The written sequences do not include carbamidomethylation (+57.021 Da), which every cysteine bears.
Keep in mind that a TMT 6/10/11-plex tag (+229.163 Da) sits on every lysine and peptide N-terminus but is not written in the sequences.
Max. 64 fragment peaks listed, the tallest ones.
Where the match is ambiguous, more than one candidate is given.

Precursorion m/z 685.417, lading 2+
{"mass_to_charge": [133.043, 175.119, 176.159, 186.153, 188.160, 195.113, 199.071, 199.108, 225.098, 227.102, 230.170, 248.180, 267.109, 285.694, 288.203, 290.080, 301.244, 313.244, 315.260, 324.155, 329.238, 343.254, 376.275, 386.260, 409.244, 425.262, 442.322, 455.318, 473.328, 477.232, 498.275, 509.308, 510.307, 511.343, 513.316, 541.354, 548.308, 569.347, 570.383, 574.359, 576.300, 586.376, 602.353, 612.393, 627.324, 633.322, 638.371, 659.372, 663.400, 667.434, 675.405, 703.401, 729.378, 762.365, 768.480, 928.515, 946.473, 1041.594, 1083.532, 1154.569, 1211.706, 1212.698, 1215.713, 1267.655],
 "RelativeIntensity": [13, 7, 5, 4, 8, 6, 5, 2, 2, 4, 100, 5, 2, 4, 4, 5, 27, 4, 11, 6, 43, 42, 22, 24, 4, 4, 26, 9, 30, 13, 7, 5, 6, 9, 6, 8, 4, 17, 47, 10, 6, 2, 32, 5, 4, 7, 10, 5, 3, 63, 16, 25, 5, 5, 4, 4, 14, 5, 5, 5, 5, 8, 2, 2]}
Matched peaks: 230.170 intact tag, 667.434 y4, 570.383 y3, 329.238 b1, 602.353 b3, 473.328 y2, 301.244 a1, 442.322 b2, 703.401 b4, 376.275 y1, 675.405 a4, 133.043 imm. C(cam), 574.359 a3, 455.318 y2-H2O, 195.113 internal PP, 1041.594 y7, 768.480 y5, 928.515 y6, 199.108 internal TP
Candidate sequences:
1. VLCTPPPK, probability 0.99
Modifications: only the fixed ones
Backbone bonds with an ion: 7 of 7
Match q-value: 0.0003
Source protein: Membrane cofactor protein (CD46, P15529)
Location: 160-167
Species: Homo sapiens
Neutral mass: 1368.819 Da

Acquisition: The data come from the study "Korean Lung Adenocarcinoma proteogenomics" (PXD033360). The origin of the sample is Homo sapiens. Experimental condition: material: lung tissue; clinical group: never-smoker lung adenocarcinoma without EGFR or ALK alteration; extract: tryptic peptides, high-pH reversed-phase fraction, global proteome; fraction: 19. Proteins were proteolysed with trypsin. Fragmentation by HCD; spectra measured on Q Exactive.